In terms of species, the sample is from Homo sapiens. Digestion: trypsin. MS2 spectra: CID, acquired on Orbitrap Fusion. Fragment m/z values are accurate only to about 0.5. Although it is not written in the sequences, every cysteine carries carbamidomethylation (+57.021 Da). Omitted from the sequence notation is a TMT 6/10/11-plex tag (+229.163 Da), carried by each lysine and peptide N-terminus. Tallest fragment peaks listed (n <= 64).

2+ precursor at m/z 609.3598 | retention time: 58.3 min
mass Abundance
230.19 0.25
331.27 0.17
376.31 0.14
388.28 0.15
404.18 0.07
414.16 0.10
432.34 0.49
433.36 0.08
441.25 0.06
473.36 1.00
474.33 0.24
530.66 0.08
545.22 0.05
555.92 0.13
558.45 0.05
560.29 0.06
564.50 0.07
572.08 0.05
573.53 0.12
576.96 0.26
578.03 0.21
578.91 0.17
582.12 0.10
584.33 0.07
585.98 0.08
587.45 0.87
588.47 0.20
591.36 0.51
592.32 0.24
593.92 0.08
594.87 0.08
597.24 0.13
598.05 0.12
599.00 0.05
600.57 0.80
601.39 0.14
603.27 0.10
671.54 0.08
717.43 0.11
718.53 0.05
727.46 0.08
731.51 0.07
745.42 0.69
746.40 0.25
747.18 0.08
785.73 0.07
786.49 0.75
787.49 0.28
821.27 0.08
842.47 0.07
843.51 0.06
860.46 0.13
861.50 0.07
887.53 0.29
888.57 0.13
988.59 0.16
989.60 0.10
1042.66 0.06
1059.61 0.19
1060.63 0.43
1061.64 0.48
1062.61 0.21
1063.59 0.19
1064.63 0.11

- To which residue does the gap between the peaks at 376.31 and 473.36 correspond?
  The difference is 97.05, which corresponds to proline (P), residue mass 97.05.

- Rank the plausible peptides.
  TTPSEPK [probable]

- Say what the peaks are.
  376.31: y1
473.36: y2
786.49: y5
887.53: y6
331.27: b1
432.34: b2
745.42: b5
842.47: b6
584.33: y3-H2O
727.46: b5-H2O
404.18: a2
717.43: a5
600.57: precursor-H2O^2
433.36: b2 13C
474.33: y2 13C
746.40: b5 13C
787.49: y5 13C
888.57: y6 13C

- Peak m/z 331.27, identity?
  Peak at m/z 331.27, assigned b1: the first residue (T), charge 1+.

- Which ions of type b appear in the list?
  b1, b2, b5 and b6.

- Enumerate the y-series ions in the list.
  y1, y2, y5 and y6.